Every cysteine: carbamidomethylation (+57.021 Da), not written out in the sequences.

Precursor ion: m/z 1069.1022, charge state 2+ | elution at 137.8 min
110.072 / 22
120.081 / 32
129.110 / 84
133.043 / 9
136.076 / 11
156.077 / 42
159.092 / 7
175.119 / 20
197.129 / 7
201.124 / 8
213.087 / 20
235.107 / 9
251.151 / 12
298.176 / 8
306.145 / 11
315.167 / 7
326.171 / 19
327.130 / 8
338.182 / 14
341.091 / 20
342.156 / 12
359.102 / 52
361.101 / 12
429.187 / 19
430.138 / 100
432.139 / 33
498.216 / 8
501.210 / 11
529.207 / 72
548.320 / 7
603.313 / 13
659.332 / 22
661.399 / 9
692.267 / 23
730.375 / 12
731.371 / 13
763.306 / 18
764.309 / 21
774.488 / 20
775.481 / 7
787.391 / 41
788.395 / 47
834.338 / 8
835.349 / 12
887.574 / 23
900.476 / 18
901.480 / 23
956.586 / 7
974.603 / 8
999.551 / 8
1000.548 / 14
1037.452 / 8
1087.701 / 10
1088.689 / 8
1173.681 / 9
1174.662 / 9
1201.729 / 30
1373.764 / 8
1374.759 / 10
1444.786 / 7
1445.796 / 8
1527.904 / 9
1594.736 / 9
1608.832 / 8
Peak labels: 498.216: y5, 251.151: b2 +HL, 338.182: b3 +S, 548.320: b5 +PI, 661.399: b6 +L, 774.488: b7 +L, 887.574: b8 +L, 974.603: b9 +S, 1201.729: b11 +LN, 956.586: b9-H2O, 110.072: imm. H, 120.081: imm. F
Best hit: HLSPILLLSLNPDIITGFSS (highly likely, 95%)
Chemical formula: C99H161N23O29 | Monoisotopic mass: 2136.1831 Da | Mass error: +3.2 ppm | Cleavages seen: 9 of 19 | Protein: NADH-ubiquinone oxidoreductase chain 4 (MT-ND4, P03905) | Measured neutral mass: 2136.190 Da | Stretches of unproven order: H1-L2, P4-I5, L10-N11, P12-I15, T16-S20

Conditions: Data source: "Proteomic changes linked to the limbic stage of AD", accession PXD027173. The sample under study is from Homo sapiens. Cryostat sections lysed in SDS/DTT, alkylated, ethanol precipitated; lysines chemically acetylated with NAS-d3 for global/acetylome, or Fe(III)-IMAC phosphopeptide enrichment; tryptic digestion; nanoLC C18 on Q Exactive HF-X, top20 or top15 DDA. Sample details: material: brain tissue, entorhinal cortex; clinical group: Alzheimer's disease (Braak stage III-IV); extract: NAS-d3 chemical acetylation, unenriched peptides (global proteome and acetylome). Digestion: trypsin. Fragment ions were generated by HCD.